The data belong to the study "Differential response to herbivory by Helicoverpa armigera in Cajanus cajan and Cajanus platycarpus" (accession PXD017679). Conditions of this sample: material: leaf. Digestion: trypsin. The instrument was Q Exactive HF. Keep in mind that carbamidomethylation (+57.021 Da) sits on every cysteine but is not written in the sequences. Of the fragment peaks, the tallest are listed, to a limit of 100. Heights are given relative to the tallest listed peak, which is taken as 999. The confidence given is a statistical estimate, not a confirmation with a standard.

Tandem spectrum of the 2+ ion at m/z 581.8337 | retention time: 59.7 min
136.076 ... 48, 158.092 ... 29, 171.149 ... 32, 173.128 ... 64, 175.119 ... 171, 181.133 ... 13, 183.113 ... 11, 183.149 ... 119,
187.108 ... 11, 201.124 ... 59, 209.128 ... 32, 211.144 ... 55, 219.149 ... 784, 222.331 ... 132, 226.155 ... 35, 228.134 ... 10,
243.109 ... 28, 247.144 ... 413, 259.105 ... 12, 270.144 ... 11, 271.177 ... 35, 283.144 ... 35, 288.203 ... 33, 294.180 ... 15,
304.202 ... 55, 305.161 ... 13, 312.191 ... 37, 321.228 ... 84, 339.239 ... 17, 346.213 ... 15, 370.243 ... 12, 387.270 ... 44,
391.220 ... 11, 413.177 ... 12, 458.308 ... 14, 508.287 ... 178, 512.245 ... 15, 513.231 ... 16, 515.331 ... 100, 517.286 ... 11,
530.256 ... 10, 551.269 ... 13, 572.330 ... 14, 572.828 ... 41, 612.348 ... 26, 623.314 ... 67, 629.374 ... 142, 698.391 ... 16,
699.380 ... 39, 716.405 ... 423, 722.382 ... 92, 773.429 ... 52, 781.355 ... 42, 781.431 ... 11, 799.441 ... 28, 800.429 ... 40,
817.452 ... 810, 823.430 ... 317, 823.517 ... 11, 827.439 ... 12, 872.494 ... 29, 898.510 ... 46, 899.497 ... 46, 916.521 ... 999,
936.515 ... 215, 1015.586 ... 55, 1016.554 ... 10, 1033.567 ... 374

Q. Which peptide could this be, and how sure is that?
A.
#1 FVVTSNGAVLR	firm, 99%

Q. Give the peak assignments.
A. y1-NH3 (158.09) | int(VT-CO) (173.13) | y1 (175.12) | int(VT-H2O) (183.11) | int(VT) (201.12) | a2 (219.15) | int(GAV) (228.13) | int(NGA) (243.11) | b2 (247.14) | int(SNG) (259.11) | y2-NH3 (271.18) | y2 (288.20) | b3 (346.21) | y3-NH3 (370.24) | y3 (387.27) | y4 (458.31) | y5 (515.33) | precursor-H2O^2 (572.83) | y6-NH3 (612.35) | y6 (629.37) | y7-H2O (698.39) | y7-NH3 (699.38) | y7 (716.41) | y8-H2O (799.44) | y8-NH3 (800.43) | y8 (817.45) | y9-H2O (898.51) | y9-NH3 (899.50) | y9 (916.52) | y10 (1015.59)